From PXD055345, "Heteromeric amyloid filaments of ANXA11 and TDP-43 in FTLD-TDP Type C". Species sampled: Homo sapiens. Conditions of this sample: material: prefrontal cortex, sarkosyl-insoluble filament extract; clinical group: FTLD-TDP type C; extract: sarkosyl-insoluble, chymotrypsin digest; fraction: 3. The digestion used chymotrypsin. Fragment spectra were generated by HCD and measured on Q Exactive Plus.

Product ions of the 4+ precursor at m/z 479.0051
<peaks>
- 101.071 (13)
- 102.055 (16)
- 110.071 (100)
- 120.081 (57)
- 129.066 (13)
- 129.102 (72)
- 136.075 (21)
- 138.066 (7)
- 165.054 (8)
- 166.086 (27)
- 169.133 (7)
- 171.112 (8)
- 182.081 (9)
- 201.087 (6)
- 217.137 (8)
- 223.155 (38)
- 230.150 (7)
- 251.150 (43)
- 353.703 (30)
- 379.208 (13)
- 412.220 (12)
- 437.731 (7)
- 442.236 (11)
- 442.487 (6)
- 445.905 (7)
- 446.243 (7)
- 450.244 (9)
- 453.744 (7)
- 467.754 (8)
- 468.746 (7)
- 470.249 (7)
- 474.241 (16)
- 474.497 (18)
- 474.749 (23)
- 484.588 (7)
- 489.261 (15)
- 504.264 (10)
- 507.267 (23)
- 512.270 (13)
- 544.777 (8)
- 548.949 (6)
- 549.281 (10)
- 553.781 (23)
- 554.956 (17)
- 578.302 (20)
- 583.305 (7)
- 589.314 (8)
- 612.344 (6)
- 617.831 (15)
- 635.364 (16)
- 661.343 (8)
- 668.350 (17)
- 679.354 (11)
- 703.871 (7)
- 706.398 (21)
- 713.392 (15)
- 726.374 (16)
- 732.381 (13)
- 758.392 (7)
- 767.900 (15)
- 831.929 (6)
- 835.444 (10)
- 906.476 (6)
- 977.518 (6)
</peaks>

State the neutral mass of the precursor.
It comes to 1911.991 Da, via (m/z − 1.00728) × 4.

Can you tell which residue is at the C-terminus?
Phenylalanine, written F.

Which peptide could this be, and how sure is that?
  HLGAAGATKEAAEAGRKQF | confident

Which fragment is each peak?
101.071 → Imm-Q
102.055 → Imm-E
110.071 → Imm-H
120.081 → Imm-F
129.066 → internal-GA
166.086 → y1
171.112 → internal-LG
201.087 → internal-EA
223.155 → a2
230.150 → internal-TK
251.150 → b2
353.703 → y6^2
379.208 → b4
412.220 → y11^3
445.905 → y12^3
446.243 → y12^3 13C
450.244 → b5
453.744 → y8^2
468.746 → b10^2
474.497 → parent-H2O^4
474.749 → parent-NH3^4
489.261 → y9^2
504.264 → b11^2
507.267 → b6
512.270 → y15^3
544.777 → y10-H2O^2
553.781 → y10^2
554.956 → y17^3
578.302 → b7
583.305 → b18^3
617.831 → y11^2
635.364 → y5
661.343 → b8-H2O
668.350 → y12^2
679.354 → b8
703.871 → y13^2
706.398 → y6
732.381 → y14^2
767.900 → y15^2
831.929 → y17^2
835.444 → y7
906.476 → y8
977.518 → y9

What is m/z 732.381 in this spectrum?
The peak at m/z 732.381 is assigned to y14^2, which represents the last 14 residues (GATKEAAEAGRKQF), charge 2+.